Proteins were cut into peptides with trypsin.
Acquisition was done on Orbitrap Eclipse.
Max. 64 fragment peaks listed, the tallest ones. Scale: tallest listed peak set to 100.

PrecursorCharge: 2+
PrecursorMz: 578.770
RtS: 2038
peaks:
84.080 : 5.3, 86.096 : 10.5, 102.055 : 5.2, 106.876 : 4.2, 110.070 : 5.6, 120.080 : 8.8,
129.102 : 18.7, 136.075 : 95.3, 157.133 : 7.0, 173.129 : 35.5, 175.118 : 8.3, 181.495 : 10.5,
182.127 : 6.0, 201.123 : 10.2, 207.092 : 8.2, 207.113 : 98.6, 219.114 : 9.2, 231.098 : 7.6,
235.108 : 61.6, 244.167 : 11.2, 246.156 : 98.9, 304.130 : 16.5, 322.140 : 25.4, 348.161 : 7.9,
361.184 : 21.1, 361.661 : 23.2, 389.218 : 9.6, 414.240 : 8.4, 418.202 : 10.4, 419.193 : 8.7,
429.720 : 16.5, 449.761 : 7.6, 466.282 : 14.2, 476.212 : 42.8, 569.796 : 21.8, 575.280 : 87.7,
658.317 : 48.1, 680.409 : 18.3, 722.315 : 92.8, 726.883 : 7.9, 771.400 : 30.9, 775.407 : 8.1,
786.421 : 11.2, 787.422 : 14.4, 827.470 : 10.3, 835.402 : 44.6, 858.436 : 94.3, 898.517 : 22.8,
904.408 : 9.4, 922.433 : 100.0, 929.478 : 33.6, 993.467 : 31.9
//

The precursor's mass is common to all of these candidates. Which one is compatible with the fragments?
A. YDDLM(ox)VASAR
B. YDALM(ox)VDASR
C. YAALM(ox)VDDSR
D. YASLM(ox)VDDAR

(D)
b and y ions that find a matching peak: 3 for A, 2 for B, 4 for C and 13 for D.

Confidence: 99%
Marked peaks:
86.096: imm L/I
136.075: imm Y
173.129: int. SL-28
175.118: y1
201.123: int. SL
207.113: a2
235.108: b2
246.156: y2
304.130: b3-18
322.140: b3
348.161: int. SLM(ox)
361.184: y3
361.661: y6(2+)
418.202: y7(2+)
476.212: y4
575.280: y5
658.317: y6-64
722.315: y6
771.400: y7-64
835.402: y7
858.436: y8-64
922.433: y8
993.467: y9